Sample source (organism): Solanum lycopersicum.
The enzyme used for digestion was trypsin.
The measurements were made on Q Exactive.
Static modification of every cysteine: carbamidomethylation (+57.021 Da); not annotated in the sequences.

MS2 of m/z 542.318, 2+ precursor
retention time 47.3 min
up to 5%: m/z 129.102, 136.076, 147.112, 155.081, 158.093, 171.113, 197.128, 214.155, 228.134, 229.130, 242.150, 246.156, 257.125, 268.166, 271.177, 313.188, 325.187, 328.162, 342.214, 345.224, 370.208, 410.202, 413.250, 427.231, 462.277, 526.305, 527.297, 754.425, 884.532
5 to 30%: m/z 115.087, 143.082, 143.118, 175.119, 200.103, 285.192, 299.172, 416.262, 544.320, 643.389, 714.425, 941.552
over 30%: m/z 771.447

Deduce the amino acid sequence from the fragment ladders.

Precursor (2+) at m/z 542.318: neutral mass 1082.621 Da.

y series, read from the C-terminus, starting from water plus a proton (19.018):
y1 175.119: +156.101 = R
y2 246.156: +71.037 = A
y3 345.224: +99.068 = V
y4 416.262: +71.038 = A
y5 544.320: +128.058 = Q
y6 643.389: +99.069 = V
y7 714.425: +71.036 = A
y8 771.447: +57.022 = G
y9 884.532: +113.085 = L/I
y10 941.552: +57.020 = G
End of the y ladder to MH+: 142.08 = tentatively A + A

b series from the N-terminal end, starting value H+ (1.007):
b2 143.082: +142.075 = tentatively A + A
b3 200.103: +57.021 = G
b4 313.188: +113.085 = L/I
b5 370.208: +57.020 = G

Reading, N- to C-terminus: [gap 142.075]GLGAVQAVAR (unresolved stretches are given as masses). Any L could be I.

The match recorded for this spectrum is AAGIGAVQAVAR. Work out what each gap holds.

The gap of 142.075 is AA, calculated 142.074.
The peptide's calculated mass is 1082.620 Da.

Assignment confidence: high, 99%
Identified fragments: 175.119 [y1]; 246.156 [y2]; 345.224 [y3]; 416.262 [y4]; 544.320 [y5]; 643.389 [y6]; 714.425 [y7]; 771.447 [y8]; 884.532 [y9]; 941.552 [y10]; 143.082 [b2]; 200.103 [b3]; 313.188 [b4]; 370.208 [b5]; 158.093 [y1-NH3]; 229.130 [y2-NH3]; 527.297 [y5-NH3]; 754.425 [y8-NH3]; 115.087 [a2]; 285.192 [a4]; 342.214 [a5]; 143.118 [GI-CO internal]; 171.113 [GI internal]; 228.134 [VQ internal]; 242.150 [AGI internal]; 299.172 [AVQ internal]